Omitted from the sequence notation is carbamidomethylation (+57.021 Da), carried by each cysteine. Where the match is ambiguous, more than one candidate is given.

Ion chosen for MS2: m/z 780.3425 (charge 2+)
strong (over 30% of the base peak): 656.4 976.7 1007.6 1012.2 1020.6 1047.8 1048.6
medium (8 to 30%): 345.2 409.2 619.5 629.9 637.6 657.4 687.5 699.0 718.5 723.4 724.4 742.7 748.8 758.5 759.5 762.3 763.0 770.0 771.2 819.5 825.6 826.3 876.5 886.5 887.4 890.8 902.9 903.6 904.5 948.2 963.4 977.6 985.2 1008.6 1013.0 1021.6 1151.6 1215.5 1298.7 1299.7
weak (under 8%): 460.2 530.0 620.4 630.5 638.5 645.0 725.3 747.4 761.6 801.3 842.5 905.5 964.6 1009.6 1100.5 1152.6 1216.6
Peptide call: TCFMGSGYPVDPTK [near certain, 99%]
Mods: only the fixed ones | Molecular formula: C68H102N16O22S2 | Theoretical neutral mass: 1558.6796 Da | Precursor error: -5.9 ppm | Bond coverage: 9 of 13 | From protein: Peptidase M11 gametolysin domain-containing protein (CHLRE_06g278164v5, A0A2K3DP22) | Protein's organism: Chlamydomonas reinhardtii | Neutral mass: 1558.670 Da | Order not shown by the fragments: T1-C2, P9-V10, P12-K14
What each peak is: 345.2: y3, 409.2: b3, 460.2: y4, 656.4: y6, 657.4: y6 isotope, 723.4: b7-H2O, 801.3: y7-H2O, 819.5: y7, 876.5: y8, 886.5: b8-H2O, 887.4: b8-H2O isotope, 904.5: b8, 905.5: b8 isotope, 963.4: y9, 964.6: y9 isotope, 1020.6: y10, 1021.6: y10 isotope, 1100.5: b10, 1151.6: y11, 1152.6: y11 isotope, 1215.5: b11, 1216.6: b11 isotope, 1298.7: y12, 1299.7: y12 isotope

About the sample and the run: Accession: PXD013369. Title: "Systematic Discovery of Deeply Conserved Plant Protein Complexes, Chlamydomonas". Sample organism: Chlamydomonas reinhardtii. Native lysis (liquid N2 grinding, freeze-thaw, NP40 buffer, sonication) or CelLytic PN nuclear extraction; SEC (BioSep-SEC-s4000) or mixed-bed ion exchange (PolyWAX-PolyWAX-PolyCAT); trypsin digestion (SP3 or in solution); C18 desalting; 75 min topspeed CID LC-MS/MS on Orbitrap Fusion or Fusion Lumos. Sample conditions: run type: fraction series; strain: UTEX 2337 (cell wall-less); material: whole cells; extract: nuclear extract (CelLytic PN kit); method: size exclusion fractionation (BioSep-SEC-s4000), Orbitrap Fusion; fraction: 34. The protease here was trypsin. Fragment masses are of low resolution, good to about 0.5 m/z.